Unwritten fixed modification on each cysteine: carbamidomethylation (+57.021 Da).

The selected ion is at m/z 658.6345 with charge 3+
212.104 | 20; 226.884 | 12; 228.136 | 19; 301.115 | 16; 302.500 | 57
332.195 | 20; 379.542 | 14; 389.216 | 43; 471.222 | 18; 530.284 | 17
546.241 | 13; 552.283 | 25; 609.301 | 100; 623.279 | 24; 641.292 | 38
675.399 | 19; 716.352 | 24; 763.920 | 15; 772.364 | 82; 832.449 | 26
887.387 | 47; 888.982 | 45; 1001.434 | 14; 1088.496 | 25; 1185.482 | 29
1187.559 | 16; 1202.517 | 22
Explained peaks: 228.136 b3, 301.115 internal-GGDA, 332.195 y3, 389.216 y4, 471.222 b6, 552.283 y5, 609.301 y6, 641.292 b8-18, 772.364 y7, 887.387 y8, 1001.434 y9, 1202.517 b13
First choice: IGGDAGTSLNSNDYGYGGQK
Probability: 0.90
Formula: C82H124N24O33 | Theoretical neutral mass: 1972.8763 Da | Error: +2.7 ppm | Matched intensity: 55% | From protein: Far upstream element-binding protein 1 (FUBP1, Q96AE4) | Position in protein: 45-64 | Taxon: Homo sapiens | Observed mass: 1972.882 Da | Stretches of unproven order: I1-G3, D4-G6, T7-S11, G18-K20

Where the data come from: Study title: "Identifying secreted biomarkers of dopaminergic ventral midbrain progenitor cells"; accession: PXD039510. The material is from Homo sapiens. Sample conditions: method: label-free LC-MS/MS, Q Exactive HF-X. Peptides were generated by digestion with trypsin. MS/MS fragmentation: HCD.